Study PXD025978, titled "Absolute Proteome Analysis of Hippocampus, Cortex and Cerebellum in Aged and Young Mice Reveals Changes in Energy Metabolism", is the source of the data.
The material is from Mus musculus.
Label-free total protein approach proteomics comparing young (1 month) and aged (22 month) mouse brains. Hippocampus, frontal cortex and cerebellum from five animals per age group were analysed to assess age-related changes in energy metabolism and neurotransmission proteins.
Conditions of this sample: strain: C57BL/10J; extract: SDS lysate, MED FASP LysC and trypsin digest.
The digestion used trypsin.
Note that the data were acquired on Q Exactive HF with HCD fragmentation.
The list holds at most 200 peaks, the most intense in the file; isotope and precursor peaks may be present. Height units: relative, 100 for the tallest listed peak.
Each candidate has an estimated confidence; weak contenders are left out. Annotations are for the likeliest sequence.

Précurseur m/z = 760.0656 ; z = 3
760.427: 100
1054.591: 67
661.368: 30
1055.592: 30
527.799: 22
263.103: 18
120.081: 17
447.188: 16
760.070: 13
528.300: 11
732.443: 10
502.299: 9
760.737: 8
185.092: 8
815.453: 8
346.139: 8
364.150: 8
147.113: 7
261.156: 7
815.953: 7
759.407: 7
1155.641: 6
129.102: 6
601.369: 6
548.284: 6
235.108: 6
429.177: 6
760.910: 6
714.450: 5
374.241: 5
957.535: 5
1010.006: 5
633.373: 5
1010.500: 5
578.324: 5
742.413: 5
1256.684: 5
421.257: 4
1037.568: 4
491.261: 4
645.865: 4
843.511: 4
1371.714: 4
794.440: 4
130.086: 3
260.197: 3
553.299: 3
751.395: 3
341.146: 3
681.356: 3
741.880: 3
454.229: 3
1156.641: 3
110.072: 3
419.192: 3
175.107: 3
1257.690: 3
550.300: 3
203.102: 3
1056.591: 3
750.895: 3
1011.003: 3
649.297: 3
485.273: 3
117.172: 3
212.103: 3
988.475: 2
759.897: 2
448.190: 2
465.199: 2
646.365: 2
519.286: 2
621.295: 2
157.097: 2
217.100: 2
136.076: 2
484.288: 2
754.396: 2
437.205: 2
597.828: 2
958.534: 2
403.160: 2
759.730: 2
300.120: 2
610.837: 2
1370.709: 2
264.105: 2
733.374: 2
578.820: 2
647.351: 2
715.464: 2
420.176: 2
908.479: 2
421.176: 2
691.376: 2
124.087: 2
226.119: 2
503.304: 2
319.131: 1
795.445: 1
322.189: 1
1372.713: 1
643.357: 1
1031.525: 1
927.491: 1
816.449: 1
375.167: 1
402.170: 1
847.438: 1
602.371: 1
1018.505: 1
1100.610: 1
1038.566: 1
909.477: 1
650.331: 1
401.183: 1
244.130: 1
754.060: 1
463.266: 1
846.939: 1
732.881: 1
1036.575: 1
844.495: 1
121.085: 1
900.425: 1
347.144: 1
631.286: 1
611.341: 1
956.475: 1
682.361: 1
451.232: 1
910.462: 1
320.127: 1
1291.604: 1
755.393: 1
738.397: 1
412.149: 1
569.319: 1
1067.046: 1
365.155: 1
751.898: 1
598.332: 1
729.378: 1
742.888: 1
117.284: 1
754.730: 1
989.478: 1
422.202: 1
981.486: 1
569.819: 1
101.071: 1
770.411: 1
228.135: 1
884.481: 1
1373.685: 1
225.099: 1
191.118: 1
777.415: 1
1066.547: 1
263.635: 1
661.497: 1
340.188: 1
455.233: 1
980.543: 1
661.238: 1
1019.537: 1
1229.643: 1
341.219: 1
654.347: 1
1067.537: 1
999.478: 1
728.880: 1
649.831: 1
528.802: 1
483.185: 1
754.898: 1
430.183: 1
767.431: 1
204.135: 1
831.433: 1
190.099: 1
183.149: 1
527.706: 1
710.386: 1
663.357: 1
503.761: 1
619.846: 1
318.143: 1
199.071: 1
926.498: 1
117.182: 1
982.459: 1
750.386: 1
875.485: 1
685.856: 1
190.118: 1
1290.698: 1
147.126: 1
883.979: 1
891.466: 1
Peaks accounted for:
147.113 → y1
260.197 → y2
770.411 → y7
980.543 → y9
645.865 → y12 2+
710.386 → y13 2+
815.453 → y15 2+
883.979 → y16 2+
927.491 → y17 2+
649.297 → b6
988.475 → b9
649.831 → b12 2+
846.939 → b16 2+
1010.006 → b19 2+
1066.547 → b20 2+
129.102 → y1-H2O
130.086 → y1-NH3
631.286 → b6-H2O
754.060 → precursor-H2O 3+
754.396 → precursor-NH3 3+
760.070 → precursor 3+
101.071 → Q immonium
110.072 → H immonium
646.365 → y12 2+ isotope
754.730 → precursor-NH3 3+ isotope
815.953 → y15 2+ isotope
816.449 → y15 2+ 2nd isotope
847.438 → b16 2+ isotope
884.481 → y16 2+ isotope
989.478 → b9 isotope
1010.500 → b19 2+ isotope
1011.003 → b19 2+ 2nd isotope
1067.046 → b20 2+ isotope
Match: [Gln->pyro-Glu]-QALESHPLEPGRPLPSPNDLK, good, 85% or something else, speculative, 15%
Molecular formula: C101H160N28O32 | Calculated monoisotopic mass: 2277.1753 Da | Error: -0.2 ppm | Matched intensity: 13% | Cleavages seen: 10 of 20 | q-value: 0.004 | From protein: 1-phosphatidylinositol 4,5-bisphosphate phosphodiesterase (Plcb4, Q91UZ1) | Location: 435-455 | Residues the ladder does not order: Q1-E4, P7-L8, P10-R12, P13-L14, P15-S16, P17-D19